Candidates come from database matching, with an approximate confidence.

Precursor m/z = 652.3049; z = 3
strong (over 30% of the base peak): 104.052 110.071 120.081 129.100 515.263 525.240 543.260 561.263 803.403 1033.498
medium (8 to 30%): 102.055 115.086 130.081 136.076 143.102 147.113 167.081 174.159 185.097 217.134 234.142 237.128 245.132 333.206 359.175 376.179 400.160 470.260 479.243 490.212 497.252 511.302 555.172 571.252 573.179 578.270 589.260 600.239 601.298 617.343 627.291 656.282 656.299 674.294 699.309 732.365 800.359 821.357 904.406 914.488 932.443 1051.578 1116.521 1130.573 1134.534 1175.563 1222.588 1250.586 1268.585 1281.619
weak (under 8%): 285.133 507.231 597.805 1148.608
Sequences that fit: {"MPFNPSFTTEADFHVSK": "99%"}
Mods: none; Molecular formula: C89H127N21O27S; Calculated mass: 1953.8931 Da; Precursor error: -0.1 ppm; Neutral mass: 1953.893 Da; Order not shown by the fragments: M1-N4, P5-S6, F13-V15
Ions assigned:
147.113 y1 +K
234.142 y2 +S
617.343 y5 +FHV
732.365 y6 +D
803.403 y7 +A
932.443 y8 +E
1033.498 y9 +T
1134.534 y10 +T
1281.619 y11 +F
490.212 b4
674.294 b6 +PS
821.357 b7 +F
129.100 y1-H2O
1116.521 y10-H2O
656.282 b6-H2O
904.406 b8-H2O
400.160 int. DFH
102.055 imm(E)
104.052 imm(M)
110.071 imm(H)
120.081 imm(F)

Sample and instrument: Digested with trypsin.